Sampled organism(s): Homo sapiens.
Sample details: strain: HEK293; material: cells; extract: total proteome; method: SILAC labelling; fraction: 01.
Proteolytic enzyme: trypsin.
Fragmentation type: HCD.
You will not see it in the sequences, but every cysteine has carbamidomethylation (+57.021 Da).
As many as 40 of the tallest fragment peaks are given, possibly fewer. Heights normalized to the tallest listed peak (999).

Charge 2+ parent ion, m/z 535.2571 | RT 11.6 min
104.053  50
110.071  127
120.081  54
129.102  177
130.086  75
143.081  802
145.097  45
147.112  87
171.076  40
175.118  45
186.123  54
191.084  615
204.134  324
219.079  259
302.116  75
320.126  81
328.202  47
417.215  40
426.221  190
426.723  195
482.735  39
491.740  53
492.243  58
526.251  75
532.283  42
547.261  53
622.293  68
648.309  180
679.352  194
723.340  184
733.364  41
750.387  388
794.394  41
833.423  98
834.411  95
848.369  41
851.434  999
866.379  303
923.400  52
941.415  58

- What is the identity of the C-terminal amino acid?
  It is lysine (K).

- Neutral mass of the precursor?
  Taking the proton mass 1.00728 off the m/z and then multiplying by 2 gives 1068.500 Da.

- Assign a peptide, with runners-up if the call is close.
  SMTAFRGDGK
Posterior probability: 0.99

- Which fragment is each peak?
  * 104.053 = imm M
* 120.081 = imm F
* 129.102 = y1-H2O
* 130.086 = y1-NH3
* 147.112 = y1
* 186.123 = y2-H2O
* 191.084 = a2
* 204.134 = y2
* 219.079 = b2
* 302.116 = b3-H2O
* 320.126 = b3
* 417.215 = y8-H2O++
* 426.221 = y8++
* 426.723 = y8++ isotope
* 482.735 = y9-H2O++
* 491.740 = y9++
* 492.243 = y9++ isotope
* 526.251 = parent-H2O++
* 532.283 = y5
* 679.352 = y6
* 733.364 = y7-NH3
* 750.387 = y7
* 833.423 = y8-H2O
* 834.411 = y8-NH3
* 848.369 = b8-H2O
* 851.434 = y8
* 866.379 = b8
* 923.400 = b9

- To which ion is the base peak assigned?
  The ion y8 gives the peak at m/z 851.434; it corresponds to the last 8 residues (TAFRGDGK), charge 1+.

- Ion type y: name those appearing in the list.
  y1, y2, y5, y6, y7, y8 and y9.

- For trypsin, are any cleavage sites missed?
  Missed cleavages: 1; C-terminal to R6.

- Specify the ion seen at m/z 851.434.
  Identity of m/z 851.434: y8 - the last 8 residues (TAFRGDGK), charge 1+.